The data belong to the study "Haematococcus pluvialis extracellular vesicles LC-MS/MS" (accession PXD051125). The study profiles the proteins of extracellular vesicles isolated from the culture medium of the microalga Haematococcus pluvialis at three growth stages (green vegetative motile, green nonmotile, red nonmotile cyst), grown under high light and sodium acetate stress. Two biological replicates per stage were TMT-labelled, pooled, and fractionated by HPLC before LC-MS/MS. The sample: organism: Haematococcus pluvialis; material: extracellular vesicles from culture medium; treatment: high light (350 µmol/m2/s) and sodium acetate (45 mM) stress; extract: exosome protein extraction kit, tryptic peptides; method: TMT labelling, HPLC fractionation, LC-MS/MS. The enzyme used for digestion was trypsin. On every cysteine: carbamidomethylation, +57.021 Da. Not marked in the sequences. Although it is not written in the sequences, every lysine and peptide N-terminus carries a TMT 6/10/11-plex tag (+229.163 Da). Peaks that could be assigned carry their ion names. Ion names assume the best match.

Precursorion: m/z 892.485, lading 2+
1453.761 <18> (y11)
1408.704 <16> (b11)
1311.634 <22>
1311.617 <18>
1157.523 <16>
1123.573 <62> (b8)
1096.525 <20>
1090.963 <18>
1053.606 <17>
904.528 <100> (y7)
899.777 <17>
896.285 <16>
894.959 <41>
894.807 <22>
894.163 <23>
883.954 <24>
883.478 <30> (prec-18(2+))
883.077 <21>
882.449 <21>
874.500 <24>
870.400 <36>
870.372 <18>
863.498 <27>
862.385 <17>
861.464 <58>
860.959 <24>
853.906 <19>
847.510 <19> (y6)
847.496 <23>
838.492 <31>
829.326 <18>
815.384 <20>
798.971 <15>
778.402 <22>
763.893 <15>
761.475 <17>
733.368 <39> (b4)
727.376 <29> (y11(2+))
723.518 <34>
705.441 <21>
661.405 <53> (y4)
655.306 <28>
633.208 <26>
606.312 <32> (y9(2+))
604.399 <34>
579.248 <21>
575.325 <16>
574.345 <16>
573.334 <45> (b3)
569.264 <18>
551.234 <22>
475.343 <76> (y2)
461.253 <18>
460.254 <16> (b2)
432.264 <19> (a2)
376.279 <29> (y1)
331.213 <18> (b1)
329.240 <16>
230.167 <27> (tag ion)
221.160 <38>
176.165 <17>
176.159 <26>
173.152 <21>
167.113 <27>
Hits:
1) TEICFGSVGEVK	almost certain, 99%
Intensity explained: 37% | Bond coverage: 9 of 11 | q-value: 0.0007 | Precursor neutral mass: 1782.955 Da | Order not shown by the fragments: S7-V8, G9-E10